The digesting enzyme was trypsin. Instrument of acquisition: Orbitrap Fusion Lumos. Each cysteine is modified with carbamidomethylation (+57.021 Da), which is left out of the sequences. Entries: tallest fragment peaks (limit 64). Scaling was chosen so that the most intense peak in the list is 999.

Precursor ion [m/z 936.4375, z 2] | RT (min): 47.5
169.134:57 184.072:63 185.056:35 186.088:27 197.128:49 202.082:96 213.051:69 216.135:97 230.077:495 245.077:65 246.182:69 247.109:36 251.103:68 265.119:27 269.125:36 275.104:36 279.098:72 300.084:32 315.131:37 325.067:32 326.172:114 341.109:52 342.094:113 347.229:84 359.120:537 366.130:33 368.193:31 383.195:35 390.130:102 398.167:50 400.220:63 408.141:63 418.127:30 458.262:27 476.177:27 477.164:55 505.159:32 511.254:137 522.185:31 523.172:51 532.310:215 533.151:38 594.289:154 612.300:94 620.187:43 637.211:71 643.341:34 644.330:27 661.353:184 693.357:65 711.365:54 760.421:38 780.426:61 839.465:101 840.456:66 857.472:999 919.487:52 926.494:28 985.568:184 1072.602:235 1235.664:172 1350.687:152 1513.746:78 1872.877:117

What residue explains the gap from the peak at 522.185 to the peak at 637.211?
The gap is 115.026, which matches aspartate (D), residue mass 115.027.

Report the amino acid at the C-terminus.
Residue: lysine (K).

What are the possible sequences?
NDEYDYSKPVEGQTVK
Match confidence: secure, 99%

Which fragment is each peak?
857.47 is y8 | 359.12 is b3 | 230.08 is b2 | 1072.60 is y10 | 532.31 is y5 | 985.57 is y9 | 661.35 is y6 | 1235.66 is y11 | 1350.69 is y12 | 511.25 is internal PVEGQ | 326.17 is internal PVE | 342.09 is b3-17 | 390.13 is internal DEY-18 | 839.47 is y8-18 | 216.14 is internal SK | 202.08 is a2 | 612.30 is internal PVEGQT | 347.23 is y3 | 1513.75 is y13 | 279.10 is internal YD | 637.21 is b5 | 213.05 is b2-17 | 246.18 is y2 | 251.10 is internal YS | 245.08 is internal DE | 408.14 is internal DEY | 169.13 is internal PV-28 | 341.11 is b3-18 | 197.13 is internal PV | 620.19 is b5-17 | 760.42 is y7 | 315.13 is internal EGQ | 383.20 is internal PVEG | 643.34 is y6-18 | 366.13 is internal DYS | 505.16 is b4-17 | 522.19 is b4 | 458.26 is y4-17 | 644.33 is y6-17 | 186.09 is internal GQ

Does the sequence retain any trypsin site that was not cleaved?
The peptide contains none.

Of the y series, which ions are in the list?
y2, y3, y5, y6, y7, y8, y9, y10, y11, y12 and y13.

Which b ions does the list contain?
b2, b3, b4 and b5.

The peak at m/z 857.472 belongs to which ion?
The peak at m/z 857.472 belongs to y8, i.e. the last 8 residues (PVEGQTVK), charge 1+.